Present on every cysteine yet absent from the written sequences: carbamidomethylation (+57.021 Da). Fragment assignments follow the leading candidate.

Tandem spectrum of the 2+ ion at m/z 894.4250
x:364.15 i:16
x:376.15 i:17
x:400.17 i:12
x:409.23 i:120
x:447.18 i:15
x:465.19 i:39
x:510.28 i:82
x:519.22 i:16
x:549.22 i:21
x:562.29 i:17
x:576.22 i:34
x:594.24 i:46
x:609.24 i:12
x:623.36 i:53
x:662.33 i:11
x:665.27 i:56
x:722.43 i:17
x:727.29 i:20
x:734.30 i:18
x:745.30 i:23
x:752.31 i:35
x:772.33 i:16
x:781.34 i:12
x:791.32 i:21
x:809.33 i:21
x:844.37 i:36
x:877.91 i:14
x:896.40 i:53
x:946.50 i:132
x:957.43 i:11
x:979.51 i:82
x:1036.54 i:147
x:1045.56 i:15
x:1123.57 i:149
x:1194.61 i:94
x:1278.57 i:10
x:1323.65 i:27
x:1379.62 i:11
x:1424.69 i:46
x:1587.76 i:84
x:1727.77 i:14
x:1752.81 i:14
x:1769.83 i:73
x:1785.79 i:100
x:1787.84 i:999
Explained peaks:
m/z 409.23: y3
m/z 510.28: y4
m/z 623.36: y5
m/z 722.43: y6
m/z 979.51: y8
m/z 1036.54: y9
m/z 1123.57: y10
m/z 562.29: y10(2+)
m/z 1194.61: y11
m/z 1323.65: y12
m/z 662.33: y12(2+)
m/z 1424.69: y13
m/z 1587.76: y14
m/z 364.15: b3
m/z 465.19: b4
m/z 594.24: b5
m/z 665.27: b6
m/z 752.31: b7
m/z 809.33: b8
m/z 1278.57: b12
m/z 1379.62: b13
m/z 447.18: b4-18
m/z 576.22: b5-18
m/z 734.30: b7-18
m/z 791.32: b8-18
m/z 781.34: a8
m/z 1787.84: prec
Suggested sequence: AEYTEASGPCVLTPHR
Assignment confidence: almost certain
Mods: only the fixed ones | Intensity explained: 79% | Bond coverage: 11 of 15 | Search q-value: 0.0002 | Protein match: 2-aminoethanethiol dioxygenase (Ado, Q6PDY2) | Position in protein: 160-175 | Measured neutral mass: 1786.835 Da

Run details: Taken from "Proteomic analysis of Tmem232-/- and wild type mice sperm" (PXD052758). Source species: Mus musculus. The sample: material: sperm from caudal epididymis; time: 8 weeks old; multiplexed genotypes: Tmem232 knockout and wild type. Proteins were proteolysed with trypsin. Instrument for these spectra: timsTOF Pro. Peaks come from MaxQuant's processed lists, in which most multiply charged fragments are given as 1+.